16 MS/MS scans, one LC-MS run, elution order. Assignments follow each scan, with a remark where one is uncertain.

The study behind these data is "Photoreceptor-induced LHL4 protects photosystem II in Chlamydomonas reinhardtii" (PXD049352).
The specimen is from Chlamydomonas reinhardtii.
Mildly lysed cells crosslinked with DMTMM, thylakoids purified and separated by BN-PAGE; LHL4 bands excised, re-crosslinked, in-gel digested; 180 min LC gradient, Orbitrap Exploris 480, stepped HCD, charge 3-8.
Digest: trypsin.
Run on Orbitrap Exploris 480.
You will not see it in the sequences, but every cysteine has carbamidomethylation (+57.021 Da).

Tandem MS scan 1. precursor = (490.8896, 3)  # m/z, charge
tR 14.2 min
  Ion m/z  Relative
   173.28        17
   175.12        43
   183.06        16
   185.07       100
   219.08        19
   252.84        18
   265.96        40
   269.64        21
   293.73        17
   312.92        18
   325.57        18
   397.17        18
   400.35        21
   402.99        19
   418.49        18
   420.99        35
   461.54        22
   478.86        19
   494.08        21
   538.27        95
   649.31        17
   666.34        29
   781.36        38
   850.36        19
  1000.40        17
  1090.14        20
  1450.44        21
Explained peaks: nothing assigned
Best candidate: unassigned
Measured neutral mass: 1469.647 Da

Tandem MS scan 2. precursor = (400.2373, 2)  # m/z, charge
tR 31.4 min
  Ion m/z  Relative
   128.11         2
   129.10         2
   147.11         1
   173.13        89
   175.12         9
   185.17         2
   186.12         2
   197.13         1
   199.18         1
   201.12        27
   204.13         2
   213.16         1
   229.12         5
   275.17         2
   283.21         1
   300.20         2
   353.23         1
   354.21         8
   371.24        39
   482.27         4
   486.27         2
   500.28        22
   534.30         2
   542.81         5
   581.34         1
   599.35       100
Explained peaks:
175.12 → y1 +R
371.24 → y3 +PV
500.28 → y4 +E
599.35 → y5 +V
201.12 → b2 +SI
300.20 → b3 +V
353.23 → y3-H2O
354.21 → y3-NH3
482.27 → y4-H2O
581.34 → y5-H2O
173.13 → a2
185.17 → int(IV-CO)
197.13 → int(PV)
213.16 → int(IV)
229.12 → int(VE)
Best candidate: SIVEPVR, 0.70; else something else, 0.30
Measured neutral mass: 798.460 Da

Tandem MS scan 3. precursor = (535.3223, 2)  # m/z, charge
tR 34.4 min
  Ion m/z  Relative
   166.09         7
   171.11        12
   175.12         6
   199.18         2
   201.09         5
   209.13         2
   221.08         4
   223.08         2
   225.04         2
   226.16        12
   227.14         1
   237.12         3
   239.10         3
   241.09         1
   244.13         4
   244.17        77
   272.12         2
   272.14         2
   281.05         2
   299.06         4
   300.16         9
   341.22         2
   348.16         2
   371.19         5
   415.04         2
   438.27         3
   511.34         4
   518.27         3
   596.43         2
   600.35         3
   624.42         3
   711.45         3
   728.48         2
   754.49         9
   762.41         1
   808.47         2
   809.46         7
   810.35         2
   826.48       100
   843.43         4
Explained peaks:
244.17 → y2 +PK
511.34 → b5
624.42 → b6 +I
711.45 → b7 +S
826.48 → b8 +D
226.16 → y2-H2O
227.14 → y2-NH3
808.47 → b8-H2O
809.46 → b8-NH3
596.43 → a6
171.11 → int(AV)
Best candidate: RLAAVISDPK, 0.80; else something else, 0.20
Measured neutral mass: 1068.630 Da

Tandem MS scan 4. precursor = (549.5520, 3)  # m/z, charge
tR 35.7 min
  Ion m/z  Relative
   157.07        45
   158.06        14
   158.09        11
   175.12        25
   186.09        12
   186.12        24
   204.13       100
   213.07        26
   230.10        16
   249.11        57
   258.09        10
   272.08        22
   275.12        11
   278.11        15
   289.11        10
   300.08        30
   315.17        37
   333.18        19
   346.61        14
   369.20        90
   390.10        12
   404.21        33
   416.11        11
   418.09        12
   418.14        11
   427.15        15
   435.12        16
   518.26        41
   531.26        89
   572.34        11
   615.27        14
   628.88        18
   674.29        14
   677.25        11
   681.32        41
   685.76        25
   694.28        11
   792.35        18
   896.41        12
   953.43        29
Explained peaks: nothing assigned
Best candidate: no reliable match
Measured neutral mass: 1645.634 Da

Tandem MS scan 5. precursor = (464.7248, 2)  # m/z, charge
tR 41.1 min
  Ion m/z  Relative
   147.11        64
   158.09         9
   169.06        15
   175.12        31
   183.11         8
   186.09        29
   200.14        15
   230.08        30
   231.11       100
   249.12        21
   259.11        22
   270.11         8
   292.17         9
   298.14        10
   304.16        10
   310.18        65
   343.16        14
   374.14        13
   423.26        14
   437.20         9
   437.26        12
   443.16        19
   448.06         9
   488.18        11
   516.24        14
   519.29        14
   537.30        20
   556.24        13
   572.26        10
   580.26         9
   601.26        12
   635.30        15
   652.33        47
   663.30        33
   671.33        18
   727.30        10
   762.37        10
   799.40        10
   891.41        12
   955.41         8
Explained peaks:
147.11 → y1 +K
310.18 → y2 +Y
423.26 → y3 +I
537.30 → y4 +N
652.33 → y5 +D
799.40 → y6 +F
292.17 → y2-H2O
519.29 → y4-H2O
635.30 → y5-NH3
259.11 → b2-H2O
374.14 → b3-H2O
488.18 → b4-H2O
601.26 → b5-H2O
249.12 → a2
343.16 → int(DNI)
Best candidate: EFDNIYK, 0.99
Intensity explained: 44% | Cleavages seen: 6 of 6 | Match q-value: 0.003 | Measured neutral mass: 927.435 Da

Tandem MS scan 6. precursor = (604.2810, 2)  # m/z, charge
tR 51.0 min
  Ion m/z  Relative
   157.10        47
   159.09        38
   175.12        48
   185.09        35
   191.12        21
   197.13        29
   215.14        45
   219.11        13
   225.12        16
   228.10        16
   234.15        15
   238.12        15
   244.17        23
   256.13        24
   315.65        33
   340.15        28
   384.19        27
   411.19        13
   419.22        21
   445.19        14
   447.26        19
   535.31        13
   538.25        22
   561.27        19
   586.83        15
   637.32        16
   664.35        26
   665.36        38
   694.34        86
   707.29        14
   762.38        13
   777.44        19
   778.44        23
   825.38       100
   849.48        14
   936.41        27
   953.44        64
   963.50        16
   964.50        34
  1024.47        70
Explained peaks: nothing assigned
Best candidate: no reliable match
Measured neutral mass: 1206.547 Da
Several fragments fit a peptide of similar m/z: SPAQMGVTMMR [z=2] - y1 175.12, b2 185.09, b3 256.13, b4 384.19, y4 538.25, y5 637.32, y6 694.34, y7 825.38, y8 953.44, y9 1024.47

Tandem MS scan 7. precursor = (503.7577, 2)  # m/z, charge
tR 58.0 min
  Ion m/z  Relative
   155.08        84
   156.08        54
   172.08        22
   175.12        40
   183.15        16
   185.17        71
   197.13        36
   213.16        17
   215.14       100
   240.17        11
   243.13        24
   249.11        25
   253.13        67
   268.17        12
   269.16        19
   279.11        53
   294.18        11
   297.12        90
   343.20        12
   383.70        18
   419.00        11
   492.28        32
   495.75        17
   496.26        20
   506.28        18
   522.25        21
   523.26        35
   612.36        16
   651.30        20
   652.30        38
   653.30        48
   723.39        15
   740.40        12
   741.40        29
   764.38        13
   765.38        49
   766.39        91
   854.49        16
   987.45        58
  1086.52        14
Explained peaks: nothing assigned
Best candidate: no confident match
Measured neutral mass: 1005.501 Da

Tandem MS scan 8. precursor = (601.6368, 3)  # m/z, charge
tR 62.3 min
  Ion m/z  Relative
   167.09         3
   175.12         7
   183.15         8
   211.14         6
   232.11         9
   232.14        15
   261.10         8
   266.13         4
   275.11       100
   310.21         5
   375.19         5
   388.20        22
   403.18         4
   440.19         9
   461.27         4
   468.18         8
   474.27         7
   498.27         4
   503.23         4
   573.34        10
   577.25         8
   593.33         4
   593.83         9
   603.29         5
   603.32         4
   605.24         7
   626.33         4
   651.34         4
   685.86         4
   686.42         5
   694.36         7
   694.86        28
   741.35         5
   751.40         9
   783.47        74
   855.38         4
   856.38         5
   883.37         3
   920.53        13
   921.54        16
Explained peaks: nothing assigned
Best candidate: not identified
Measured neutral mass: 1801.889 Da

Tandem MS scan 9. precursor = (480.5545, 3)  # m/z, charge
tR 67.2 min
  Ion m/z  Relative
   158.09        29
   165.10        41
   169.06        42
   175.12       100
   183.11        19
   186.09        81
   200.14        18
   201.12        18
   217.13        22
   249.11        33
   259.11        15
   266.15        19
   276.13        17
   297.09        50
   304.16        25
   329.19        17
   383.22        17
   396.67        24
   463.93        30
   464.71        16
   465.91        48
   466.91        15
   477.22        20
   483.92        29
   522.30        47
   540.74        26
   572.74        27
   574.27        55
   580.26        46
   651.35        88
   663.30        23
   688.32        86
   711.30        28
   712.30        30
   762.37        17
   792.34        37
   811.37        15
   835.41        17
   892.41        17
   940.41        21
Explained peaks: nothing assigned
Best candidate: not identified
Measured neutral mass: 1438.642 Da

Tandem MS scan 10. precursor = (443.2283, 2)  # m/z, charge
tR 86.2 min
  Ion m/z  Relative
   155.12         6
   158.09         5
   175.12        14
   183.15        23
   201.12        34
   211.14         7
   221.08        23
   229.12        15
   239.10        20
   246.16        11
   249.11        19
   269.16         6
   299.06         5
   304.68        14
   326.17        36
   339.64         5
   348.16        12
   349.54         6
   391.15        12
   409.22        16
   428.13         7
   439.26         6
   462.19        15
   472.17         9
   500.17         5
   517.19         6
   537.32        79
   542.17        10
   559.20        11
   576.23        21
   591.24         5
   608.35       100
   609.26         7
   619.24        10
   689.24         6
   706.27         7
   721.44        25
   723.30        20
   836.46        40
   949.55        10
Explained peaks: nothing assigned
Best candidate: not identified
Measured neutral mass: 884.442 Da

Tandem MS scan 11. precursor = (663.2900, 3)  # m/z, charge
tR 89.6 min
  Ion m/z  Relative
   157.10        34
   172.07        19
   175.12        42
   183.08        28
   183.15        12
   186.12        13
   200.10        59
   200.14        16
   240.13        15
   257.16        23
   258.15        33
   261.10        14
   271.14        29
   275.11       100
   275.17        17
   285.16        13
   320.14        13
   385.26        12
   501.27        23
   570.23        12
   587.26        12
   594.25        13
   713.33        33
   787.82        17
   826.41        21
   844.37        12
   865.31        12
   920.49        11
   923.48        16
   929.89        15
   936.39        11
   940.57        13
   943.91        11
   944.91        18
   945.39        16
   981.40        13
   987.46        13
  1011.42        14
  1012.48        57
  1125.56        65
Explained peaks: nothing assigned
Best candidate: no peptide assigned
Measured neutral mass: 1986.848 Da

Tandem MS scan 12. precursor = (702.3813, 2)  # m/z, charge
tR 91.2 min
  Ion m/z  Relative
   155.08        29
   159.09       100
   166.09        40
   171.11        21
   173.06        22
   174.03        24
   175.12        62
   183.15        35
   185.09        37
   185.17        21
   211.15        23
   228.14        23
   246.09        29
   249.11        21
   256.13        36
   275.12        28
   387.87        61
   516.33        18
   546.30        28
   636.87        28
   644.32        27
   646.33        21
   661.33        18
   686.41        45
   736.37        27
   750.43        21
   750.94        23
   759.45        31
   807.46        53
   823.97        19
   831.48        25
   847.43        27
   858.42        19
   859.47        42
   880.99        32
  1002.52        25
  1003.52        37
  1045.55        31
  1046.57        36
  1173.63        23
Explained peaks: nothing assigned
Best candidate: no confident match
Measured neutral mass: 1402.748 Da

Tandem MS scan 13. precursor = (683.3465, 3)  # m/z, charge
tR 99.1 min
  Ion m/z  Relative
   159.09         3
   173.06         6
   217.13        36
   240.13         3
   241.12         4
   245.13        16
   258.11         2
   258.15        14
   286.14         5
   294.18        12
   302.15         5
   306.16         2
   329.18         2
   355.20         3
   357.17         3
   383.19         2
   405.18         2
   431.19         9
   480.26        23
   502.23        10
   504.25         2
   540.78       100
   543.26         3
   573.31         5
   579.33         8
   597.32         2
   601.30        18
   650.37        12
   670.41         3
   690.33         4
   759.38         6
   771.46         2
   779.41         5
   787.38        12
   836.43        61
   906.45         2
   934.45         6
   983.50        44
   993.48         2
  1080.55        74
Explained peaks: nothing assigned
Best candidate: unknown
Measured neutral mass: 2047.018 Da
Several fragments fit a peptide of similar m/z: NGIPFGEAVWFK [z=2] - y2 294.18, y3 480.26, y4 579.33, y5 650.37, y6 779.41, y7 836.43, y8 983.50, y9 1080.55

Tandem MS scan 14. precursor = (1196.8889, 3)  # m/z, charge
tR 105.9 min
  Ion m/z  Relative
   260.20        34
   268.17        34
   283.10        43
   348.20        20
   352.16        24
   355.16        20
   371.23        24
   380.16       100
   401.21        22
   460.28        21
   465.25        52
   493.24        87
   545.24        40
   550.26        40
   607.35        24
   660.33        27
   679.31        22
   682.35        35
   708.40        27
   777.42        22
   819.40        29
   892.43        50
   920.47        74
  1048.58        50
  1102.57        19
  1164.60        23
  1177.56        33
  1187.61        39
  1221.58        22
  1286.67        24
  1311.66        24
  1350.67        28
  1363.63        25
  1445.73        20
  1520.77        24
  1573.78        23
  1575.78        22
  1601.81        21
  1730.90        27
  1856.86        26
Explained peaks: nothing assigned
Best candidate: unidentified
Measured neutral mass: 3587.645 Da

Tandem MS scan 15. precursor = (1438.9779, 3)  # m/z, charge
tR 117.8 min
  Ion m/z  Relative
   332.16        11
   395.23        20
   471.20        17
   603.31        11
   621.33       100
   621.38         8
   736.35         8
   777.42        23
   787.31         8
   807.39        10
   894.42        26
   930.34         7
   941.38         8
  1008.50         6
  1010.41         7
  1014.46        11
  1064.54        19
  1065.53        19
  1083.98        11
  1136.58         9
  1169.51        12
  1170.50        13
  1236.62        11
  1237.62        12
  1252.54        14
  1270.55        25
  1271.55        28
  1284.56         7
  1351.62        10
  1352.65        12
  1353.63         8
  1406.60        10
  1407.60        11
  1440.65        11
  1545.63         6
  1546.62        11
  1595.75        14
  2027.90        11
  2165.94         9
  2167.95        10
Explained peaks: nothing assigned
Best candidate: no reliable match
Measured neutral mass: 4313.912 Da

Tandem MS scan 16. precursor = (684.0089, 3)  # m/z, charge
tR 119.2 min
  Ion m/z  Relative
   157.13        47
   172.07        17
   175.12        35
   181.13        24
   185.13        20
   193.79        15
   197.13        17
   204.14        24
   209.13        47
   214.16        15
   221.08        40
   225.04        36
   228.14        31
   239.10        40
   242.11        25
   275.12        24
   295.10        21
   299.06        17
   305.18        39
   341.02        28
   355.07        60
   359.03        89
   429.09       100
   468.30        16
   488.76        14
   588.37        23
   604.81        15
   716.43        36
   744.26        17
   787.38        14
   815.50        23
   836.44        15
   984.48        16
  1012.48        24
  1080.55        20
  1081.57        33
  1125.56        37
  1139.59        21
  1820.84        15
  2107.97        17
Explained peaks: nothing assigned
Best candidate: no confident match
Measured neutral mass: 2049.005 Da